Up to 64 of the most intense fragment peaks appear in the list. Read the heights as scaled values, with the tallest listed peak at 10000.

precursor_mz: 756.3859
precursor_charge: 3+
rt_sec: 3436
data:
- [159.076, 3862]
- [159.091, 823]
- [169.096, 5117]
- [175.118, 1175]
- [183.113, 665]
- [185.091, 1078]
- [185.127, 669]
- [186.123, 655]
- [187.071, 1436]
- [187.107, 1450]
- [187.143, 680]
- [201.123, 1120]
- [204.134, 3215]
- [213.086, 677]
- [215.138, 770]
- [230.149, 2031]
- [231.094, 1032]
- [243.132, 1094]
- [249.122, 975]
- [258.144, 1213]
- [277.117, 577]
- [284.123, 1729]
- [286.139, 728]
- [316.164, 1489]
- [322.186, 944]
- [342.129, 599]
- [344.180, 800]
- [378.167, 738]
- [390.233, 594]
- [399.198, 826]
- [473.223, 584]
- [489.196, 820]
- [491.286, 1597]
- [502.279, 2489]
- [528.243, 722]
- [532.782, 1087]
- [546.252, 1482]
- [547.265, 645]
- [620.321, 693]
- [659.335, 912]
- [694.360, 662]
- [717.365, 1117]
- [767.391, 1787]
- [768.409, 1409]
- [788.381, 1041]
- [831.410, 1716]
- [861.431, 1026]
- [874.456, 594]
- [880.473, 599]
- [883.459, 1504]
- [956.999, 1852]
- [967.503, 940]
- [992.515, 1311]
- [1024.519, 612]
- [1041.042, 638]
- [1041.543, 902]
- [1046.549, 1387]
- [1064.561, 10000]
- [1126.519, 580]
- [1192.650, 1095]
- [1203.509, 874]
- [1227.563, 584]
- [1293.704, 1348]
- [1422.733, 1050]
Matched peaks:
m/z 159.076: a1
m/z 175.118: y1
m/z 187.071: b1
m/z 322.186: y2
m/z 694.360: y12 2+
m/z 1024.519: b9
m/z 1041.042: y18 2+
m/z 1041.543: y18 2+ iso1
Top candidate: (cam)-EEVTKHVSGAFAEIVYQFR [doubtful] or E(cam)EVTKHVSGAFAEIVYQFR [doubtful]
The fragments leave the site open.
Precursor neutral mass: 2266.136 Da

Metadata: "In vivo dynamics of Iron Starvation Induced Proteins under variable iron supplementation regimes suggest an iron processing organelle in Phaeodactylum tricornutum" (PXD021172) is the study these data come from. The analysed material came from Phaeodactylum tricornutum. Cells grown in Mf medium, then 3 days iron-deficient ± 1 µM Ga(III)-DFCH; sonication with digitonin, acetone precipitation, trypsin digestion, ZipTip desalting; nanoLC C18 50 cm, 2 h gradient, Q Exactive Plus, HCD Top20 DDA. Conditions of this sample: material: cells. The digest was prepared with trypsin. Instrument of acquisition: Q Exactive Plus.